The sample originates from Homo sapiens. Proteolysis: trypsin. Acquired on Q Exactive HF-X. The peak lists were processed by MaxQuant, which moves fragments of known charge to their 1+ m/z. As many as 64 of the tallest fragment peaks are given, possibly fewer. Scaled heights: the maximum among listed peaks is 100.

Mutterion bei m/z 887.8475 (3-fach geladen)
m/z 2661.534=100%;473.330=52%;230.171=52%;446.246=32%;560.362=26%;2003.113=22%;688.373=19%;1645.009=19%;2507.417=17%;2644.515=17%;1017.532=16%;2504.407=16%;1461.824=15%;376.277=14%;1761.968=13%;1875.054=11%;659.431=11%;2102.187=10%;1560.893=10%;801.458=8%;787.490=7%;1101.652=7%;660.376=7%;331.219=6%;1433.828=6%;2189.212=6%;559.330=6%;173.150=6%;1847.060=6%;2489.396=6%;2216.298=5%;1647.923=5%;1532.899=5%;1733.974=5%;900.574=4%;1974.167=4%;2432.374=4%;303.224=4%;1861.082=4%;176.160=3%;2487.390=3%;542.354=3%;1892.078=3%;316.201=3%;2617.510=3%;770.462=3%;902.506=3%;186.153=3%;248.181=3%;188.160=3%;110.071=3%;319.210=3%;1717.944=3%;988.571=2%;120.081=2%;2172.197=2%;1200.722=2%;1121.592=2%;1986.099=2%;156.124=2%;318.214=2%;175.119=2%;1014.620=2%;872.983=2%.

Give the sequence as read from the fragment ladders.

The precursor m/z of 887.8475 at charge 3+ translates to a neutral mass of 2660.521 Da.

Series: y; read from: C-terminus; start: water plus a proton (19.018):
y1 376.277: +357.259 = K(+229.16)
y2 473.330: +97.053 = P
y3 560.362: +87.032 = S
y4 659.431: +99.069 = V
y5 787.490: +128.059 = Q
y6 900.574: +113.084 = L/I
y7 1014.620: +114.046 = N
y8 1101.652: +87.032 = S
y9 1200.722: +99.070 = V
y11 1645.009: +444.287 = a gap, perhaps K(+229.16) + S
y13 1861.082: +216.073 = a gap, perhaps D + T, or E + S
y14 1974.167: +113.085 = L/I
y16 2216.298: +242.131 = a gap, perhaps E + L/I
Subtract the last y ion from the whole peptide (MH+): 445.23 = a gap, perhaps D + T, or E + S, after taking off the terminal +229.16

b series | from N-terminus | start H+ (1.007):
b1 331.219: +330.212 = T with the terminal +229.16
b2 446.246: +115.027 = D
b3 559.330: +113.084 = L/I
b4 688.373: +129.043 = E
b5 801.458: +113.085 = L/I
b6 902.506: +101.048 = T
b7 1017.532: +115.026 = D
b9 1461.824: +444.292 = a gap, perhaps K(+229.16) + S
b10 1560.893: +99.069 = V
b11 1647.923: +87.030 = S
b12 1761.968: +114.045 = N
b13 1875.054: +113.086 = L/I
b14 2003.113: +128.059 = Q
b15 2102.187: +99.074 = V
b16 2189.212: +87.025 = S
Step from the last b ion to MH+ less water: 454.31 = a gap, perhaps K(+229.16) + P

Combined: (tmt)-TDLELTD[444.292]VSNLQVSPK(tmt). These steps give only the mass of each gap. L = Leu or Ile.

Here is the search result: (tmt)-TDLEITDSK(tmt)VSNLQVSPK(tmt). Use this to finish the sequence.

SK(tmt) accounts for the 444.292 gap (calc. 444.290).
Total: 2660.520 Da calculated, 2660.521 Da from the precursor.

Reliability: near certain
Annotation: intact tag 230.171, a1 303.224, b1 331.219, y1 376.277, b2 446.246, y2 473.330, y3-H2O 542.354, b3 559.330, y3 560.362, y4 659.431, a4 660.376, b4 688.373, y5-NH3 770.462, y5 787.490, b5 801.458, y6 900.574, b6 902.506, y7 1014.620, b7 1017.532, y8 1101.652, y9 1200.722, a9 1433.828, b9 1461.824, a10 1532.899, b10 1560.893, y11 1645.009, b11 1647.923, a12 1733.974, b12 1761.968, a13 1847.060, y13 1861.082, b13 1875.054, y14 1974.167, b14-NH3 1986.099, b14 2003.113, b15 2102.187, b16-NH3 2172.197, b16 2189.212, y16 2216.298, precursor 2661.534